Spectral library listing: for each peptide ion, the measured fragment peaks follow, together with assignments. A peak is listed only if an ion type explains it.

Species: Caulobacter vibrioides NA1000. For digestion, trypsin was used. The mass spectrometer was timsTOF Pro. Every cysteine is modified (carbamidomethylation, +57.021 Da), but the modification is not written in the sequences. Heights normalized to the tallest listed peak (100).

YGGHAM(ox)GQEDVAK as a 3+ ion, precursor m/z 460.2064
746.362 (100%) = y7
608.268 (42%) = y12^2+
474.187 (30%) = b9^2+
689.346 (30%) = y6
633.247 (22%) = b6
415.211 (20%) = y4-NH3
964.439 (20%) = y9
486.214 (18%) = b5
409.670 (15%) = b8^2+
Confidence: very strong

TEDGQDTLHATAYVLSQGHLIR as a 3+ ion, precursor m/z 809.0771
2425.209 (100%) = precursor
2195.126 (25%) = y20
923.542 (20%) = y8
595.368 (18%) = y5
2080.090 (14%) = y19
1895.004 (10%) = y17
1222.534 (8%) = b12-H2O
1240.548 (7%) = b12
1022.610 (6%) = y9
1403.599 (6%) = b13
1779.985 (4%) = y16
511.810 (4%) = y9^2+
1089.549 (4%) = y20-NH3^2+
723.424 (4%) = y6
2177.094 (3%) = y20-H2O
693.805 (3%) = b13-NH3^2+
751.849 (3%) = b14^2+
346.123 (2%) = b3
783.435 (2%) = y14^2+
742.833 (2%) = b14-H2O^2+
1185.677 (2%) = y10
839.983 (2%) = y15^2+
593.845 (2%) = y10^2+ iso1
531.206 (2%) = b5
997.427 (2%) = b9
416.143 (2%) = internal DGQD
593.343 (1%) = y10^2+
Confidence: very strong

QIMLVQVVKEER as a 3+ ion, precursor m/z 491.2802
660.365 (100%) = y5
759.432 (97%) = y6
561.297 (74%) = y4
870.466 (67%) = y7-NH3
887.492 (49%) = y7
615.845 (39%) = y10^2+
567.330 (35%) = b5-H2O
550.325 (31%) = y9^2+
695.386 (31%) = b6-H2O
468.264 (24%) = b4-H2O
355.178 (23%) = b3-H2O
433.199 (19%) = y3
1343.774 (16%) = y11
228.133 (15%) = internal VQ
281.154 (15%) = y4^2+
544.269 (14%) = y4-NH3
304.161 (13%) = y2
444.250 (12%) = y7^2+
214.155 (9%) = a2
742.407 (8%) = y6-NH3
607.332 (7%) = y10-NH3^2+
456.281 (6%) = internal VVKE
371.215 (6%) = y6-H2O^2+
575.828 (5%) = b10-H2O^2+
469.244 (5%) = b4-NH3
986.559 (5%) = y8
245.129 (4%) = internal IM
Confidence: very strong